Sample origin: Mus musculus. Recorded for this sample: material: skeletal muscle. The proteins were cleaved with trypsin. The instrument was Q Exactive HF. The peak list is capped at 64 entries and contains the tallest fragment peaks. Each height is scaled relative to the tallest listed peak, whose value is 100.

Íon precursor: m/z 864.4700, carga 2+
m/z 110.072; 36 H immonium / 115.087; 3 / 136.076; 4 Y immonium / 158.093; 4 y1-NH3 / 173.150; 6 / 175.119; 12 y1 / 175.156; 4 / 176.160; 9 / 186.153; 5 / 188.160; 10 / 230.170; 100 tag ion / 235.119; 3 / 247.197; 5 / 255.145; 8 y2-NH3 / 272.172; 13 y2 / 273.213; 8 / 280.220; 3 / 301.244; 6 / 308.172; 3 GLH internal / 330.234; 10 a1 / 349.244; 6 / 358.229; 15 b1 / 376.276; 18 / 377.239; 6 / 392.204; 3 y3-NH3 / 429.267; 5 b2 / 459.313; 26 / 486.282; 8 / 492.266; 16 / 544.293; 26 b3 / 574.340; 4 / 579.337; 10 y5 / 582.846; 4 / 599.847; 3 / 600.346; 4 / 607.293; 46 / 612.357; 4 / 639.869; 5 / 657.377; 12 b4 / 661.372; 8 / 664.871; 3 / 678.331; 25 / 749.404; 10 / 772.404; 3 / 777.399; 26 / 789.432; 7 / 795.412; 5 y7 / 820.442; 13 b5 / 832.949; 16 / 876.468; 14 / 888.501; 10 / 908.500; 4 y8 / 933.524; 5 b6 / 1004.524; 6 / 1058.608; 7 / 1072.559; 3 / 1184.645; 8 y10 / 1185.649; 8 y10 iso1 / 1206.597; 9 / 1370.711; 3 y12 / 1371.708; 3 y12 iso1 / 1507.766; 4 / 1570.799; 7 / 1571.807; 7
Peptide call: [TMT6plex]-QADLYISEGLHPR
Confidence: high
Close rivals: none close
PTMs: a TMT 6/10/11-plex tag on the N-terminus
Formula: C74[13C]4H123N20[15N]O23
Calculated mass: 1726.9205 Da
Mass error: +2.8 ppm
Precursor neutral mass: 1726.925 Da
Order taken from the database: S7-E8, G9-H11
Looks chimeric with: [TMT6plex]-FDDAVVQSDM[Oxidation]K[TMT6plex]/2 at m/z 864.95, with y1 376.28, b2 492.27, b3 607.29, b4 678.33, b5 777.40, b6 876.47, b7 1004.52